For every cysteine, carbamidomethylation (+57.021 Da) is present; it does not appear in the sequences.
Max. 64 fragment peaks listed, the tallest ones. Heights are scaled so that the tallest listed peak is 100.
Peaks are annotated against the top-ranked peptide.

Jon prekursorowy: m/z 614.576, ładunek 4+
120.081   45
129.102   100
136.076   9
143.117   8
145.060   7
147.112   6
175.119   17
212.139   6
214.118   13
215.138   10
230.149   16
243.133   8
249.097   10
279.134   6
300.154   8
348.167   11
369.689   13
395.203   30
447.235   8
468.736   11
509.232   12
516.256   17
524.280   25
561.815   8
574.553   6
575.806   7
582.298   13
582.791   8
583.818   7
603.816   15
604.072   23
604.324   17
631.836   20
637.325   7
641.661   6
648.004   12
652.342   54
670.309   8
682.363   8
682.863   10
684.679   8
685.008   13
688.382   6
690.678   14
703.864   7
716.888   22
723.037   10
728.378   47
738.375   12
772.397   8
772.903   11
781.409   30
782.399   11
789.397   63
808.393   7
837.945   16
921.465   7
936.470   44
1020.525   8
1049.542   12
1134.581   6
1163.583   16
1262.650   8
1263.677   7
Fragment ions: -
Hits: unidentified

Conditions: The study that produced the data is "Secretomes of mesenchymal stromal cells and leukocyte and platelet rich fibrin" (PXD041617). Sample origin: Homo sapiens. Conditions of this sample: material: L-PRF conditioned medium; extract: conditioned medium, 3 kDa ultrafiltration. The enzyme used for digestion was trypsin. The measurements used LTQ Orbitrap Elite as the mass spectrometer and HCD for fragmentation.